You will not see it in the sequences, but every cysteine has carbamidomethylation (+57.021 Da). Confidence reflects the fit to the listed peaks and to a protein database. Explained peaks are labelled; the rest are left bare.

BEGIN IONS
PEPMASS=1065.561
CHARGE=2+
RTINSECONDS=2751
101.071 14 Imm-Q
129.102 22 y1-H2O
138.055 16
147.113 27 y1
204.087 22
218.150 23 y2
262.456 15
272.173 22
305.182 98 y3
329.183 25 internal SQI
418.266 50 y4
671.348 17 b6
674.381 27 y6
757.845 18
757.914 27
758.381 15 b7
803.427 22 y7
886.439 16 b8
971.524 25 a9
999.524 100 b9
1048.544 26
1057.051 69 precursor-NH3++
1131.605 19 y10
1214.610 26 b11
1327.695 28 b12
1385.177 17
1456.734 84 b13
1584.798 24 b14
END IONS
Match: LRENSASQISQLEQQLSAK, confident
Mods: none
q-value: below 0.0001
From protein: Homeobox protein cut-like 1 (CUX1, P39880)
Position in protein: 316-334
Neutral mass: 2129.107 Da

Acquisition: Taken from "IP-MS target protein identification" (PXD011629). Recorded for this sample: material: SDS-PAGE gel band of immunoprecipitate; treatment: immunoprecipitation with monoclonal antibody; extract: antibody pull-down, in-gel digest. Protease used: trypsin. Fragmentation used: HCD.